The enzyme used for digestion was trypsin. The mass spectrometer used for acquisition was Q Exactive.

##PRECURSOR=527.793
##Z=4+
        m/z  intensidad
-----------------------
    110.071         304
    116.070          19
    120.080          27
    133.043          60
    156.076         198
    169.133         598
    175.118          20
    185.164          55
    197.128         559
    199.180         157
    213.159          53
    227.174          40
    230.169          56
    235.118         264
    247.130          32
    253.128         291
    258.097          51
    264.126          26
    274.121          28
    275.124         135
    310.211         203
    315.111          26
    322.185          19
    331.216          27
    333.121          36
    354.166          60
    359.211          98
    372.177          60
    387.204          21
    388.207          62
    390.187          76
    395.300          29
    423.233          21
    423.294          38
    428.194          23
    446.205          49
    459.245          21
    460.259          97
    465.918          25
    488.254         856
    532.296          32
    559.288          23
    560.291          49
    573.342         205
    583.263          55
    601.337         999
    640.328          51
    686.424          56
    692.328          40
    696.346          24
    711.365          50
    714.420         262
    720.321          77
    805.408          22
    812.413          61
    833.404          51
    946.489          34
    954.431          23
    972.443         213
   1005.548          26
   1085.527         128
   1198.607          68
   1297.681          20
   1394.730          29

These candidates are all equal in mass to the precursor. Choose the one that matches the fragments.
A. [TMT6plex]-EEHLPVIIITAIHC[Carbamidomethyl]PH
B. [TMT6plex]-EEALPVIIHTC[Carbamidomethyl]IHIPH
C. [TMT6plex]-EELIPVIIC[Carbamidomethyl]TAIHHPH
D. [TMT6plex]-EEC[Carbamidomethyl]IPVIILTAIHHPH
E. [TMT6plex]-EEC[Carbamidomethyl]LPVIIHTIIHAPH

[TMT6plex]-EELIPVIIC[Carbamidomethyl]TAIHHPH (C). Matches among the b and y ions: 4 for A, 5 for B, 16 for C, 9 for D and 4 for E.

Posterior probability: 0.99
Identified fragments:
immonium H 110.071
immonium C(cam) 133.043
y1 156.076
int. PV-CO 169.133
int. VI-CO 185.164
int. PV 197.128
int. LI-CO 199.180
int. VI 213.159
int. LI 227.174
whole tag 230.169
y2-H2O 235.118
int. HH-CO 247.130
y2 253.128
y4 2+ 264.126
int. IC[Carbamidomethyl] 274.121
int. HH 275.124
int. IPV 310.211
int. C[Carbamidomethyl]TA-H2O 315.111
int. AIH 322.185
a1 331.216
int. C[Carbamidomethyl]TA 333.121
b1 359.211
y3-H2O 372.177
int. IIC[Carbamidomethyl] 387.204
int. IHH 388.207
y3 390.187
int. TAIH 423.233
int. LIPV 423.294
int. IC[Carbamidomethyl]TA 446.205
int. AIHH 459.245
a2 460.259
b2 488.254
a3 573.342
b3 601.337
y5 640.328
a4 686.424
y6 711.365
b4 714.420
y7 812.413
y8-H2O 954.431
y8 972.443
y9 1085.527
y10 1198.607
y11 1297.681
y12 1394.730